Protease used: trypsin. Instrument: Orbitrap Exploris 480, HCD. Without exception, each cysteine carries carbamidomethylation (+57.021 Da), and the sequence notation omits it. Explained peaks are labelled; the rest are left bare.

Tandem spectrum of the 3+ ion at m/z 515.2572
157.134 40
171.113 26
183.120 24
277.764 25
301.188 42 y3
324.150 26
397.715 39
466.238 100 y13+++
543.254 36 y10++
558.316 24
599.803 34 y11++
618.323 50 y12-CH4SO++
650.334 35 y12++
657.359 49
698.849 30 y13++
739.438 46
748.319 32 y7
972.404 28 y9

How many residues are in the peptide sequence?
A total of 14 residues.

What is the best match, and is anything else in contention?
FPTLISHGENM[+15.9949]PGK
ID confidence: very strong
Other possibilities: none